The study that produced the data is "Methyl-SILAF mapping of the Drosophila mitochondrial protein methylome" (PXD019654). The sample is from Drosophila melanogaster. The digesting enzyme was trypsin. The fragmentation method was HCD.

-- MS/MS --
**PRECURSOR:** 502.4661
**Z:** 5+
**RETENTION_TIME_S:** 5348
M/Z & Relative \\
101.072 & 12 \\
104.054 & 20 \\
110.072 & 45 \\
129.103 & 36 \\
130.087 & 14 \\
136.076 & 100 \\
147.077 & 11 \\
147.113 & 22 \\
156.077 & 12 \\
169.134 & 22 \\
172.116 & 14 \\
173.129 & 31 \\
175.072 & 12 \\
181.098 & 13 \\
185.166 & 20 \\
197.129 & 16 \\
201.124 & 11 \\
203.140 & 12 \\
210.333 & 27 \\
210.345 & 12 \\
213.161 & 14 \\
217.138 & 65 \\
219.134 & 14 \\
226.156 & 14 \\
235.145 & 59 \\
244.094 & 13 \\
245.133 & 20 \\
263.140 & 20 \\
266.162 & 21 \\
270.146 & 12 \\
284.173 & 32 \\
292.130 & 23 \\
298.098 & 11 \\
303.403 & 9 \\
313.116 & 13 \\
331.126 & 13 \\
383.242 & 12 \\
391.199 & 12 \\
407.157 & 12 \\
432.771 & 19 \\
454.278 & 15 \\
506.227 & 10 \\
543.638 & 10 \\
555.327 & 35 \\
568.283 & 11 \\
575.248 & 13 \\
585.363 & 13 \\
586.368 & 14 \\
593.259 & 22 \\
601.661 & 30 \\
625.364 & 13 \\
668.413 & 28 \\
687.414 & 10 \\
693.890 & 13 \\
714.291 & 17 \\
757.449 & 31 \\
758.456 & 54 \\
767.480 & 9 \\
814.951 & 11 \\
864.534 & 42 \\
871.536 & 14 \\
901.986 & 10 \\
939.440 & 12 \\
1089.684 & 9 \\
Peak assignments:
y1 +K: 147.113
y2 +H: 284.173
y3 +V: 383.242
y4 +A: 454.278
y5 +T: 555.327
y6 +I: 668.413
y7 +V: 767.480
y8 +P: 864.534
y8^2+: 432.771
y10 +PK: 1089.684
y11^2+ +C(+57.02): 625.364
y12^2+ +H: 693.890
y14^2+ +LE: 814.951
y14^3+: 543.638
y16^2+ +SS: 901.986
y16^3+: 601.661
b2 +VY: 263.140
b3 +Q: 391.199
b4 +D: 506.227
b5 +S: 593.259
y1-18: 129.103
y1-17: 130.087
y2-18: 266.162
b5-18: 575.248
a2: 235.145
internal SS-28: 147.077
internal PV-28: 169.134
internal SI-28: 173.129
internal SS: 175.072
internal VI-28: 185.166
internal PV: 197.129
internal SI: 201.124
internal VI: 213.161
internal PK: 226.156
internal QD: 244.094
internal YQ: 292.130
internal HC(+57.02): 298.098
internal QDS-18: 313.116
internal QDS: 331.126
internal YQD: 407.157
imm(Q): 101.072
imm(H): 110.072
imm(Y): 136.076
Suggested sequence: VYQDSISSLEHC(+57.02)PKPVITAVHK
Match confidence: firm
Modified residues: carbamidomethylation on C12 | Formula: C111H178N30O34S | Calculated monoisotopic mass: 2507.2842 Da | Error: +3.9 ppm | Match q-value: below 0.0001 | Organism: Drosophila melanogaster | Precursor neutral mass: 2507.294 Da | Order not fixed by the main ion series: V1-Y2, L9-E10, P13-K14